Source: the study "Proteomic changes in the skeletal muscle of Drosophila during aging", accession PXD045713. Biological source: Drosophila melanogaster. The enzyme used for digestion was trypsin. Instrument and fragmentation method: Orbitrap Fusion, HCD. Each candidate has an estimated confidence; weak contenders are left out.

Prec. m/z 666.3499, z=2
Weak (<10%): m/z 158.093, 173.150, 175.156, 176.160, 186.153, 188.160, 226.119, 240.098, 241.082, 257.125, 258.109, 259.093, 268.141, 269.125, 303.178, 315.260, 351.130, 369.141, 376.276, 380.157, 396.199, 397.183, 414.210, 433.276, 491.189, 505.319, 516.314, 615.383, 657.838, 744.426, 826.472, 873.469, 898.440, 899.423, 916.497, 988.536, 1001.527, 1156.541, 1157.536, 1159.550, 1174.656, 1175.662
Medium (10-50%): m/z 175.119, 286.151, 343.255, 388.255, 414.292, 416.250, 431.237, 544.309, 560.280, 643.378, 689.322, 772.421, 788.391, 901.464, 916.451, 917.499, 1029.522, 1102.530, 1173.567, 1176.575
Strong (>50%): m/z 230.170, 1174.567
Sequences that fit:
  [+229.1629]-WQVEEQQR [high]
Molecular formula: C55[13C]4H91N16[15N]O18 | Mass error: +1.5 ppm | Share of listed intensity explained: 62% | Backbone bonds with an ion: 7 of 7 | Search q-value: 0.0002 | Species: Drosophila melanogaster | Neutral mass: 1330.685 Da
Identified fragments:
158.09 y(1)-NH3+
175.12 y(1)+
230.17 cleaved tag
240.10 EQ-H2O internal
241.08 EE-H2O internal
257.13 QQ internal
258.11 EQ internal
259.09 EE internal
286.15 y(2)-NH3+
303.18 y(2)+
388.26 a(1)+
414.21 y(3)-NH3+
416.25 b(1)+
431.24 y(3)+
516.31 a(2)+
544.31 b(2)+
560.28 y(4)+
615.38 a(3)+
643.38 b(3)+
657.84 p-NH3++
689.32 y(5)+
744.43 a(4)+
772.42 b(4)+
788.39 y(6)+
873.47 a(5)+
898.44 y(7)-H2O+
899.42 y(7)-NH3+
901.46 b(5)+
916.45 y(7)+
1001.53 a(6)+
1029.52 b(6)+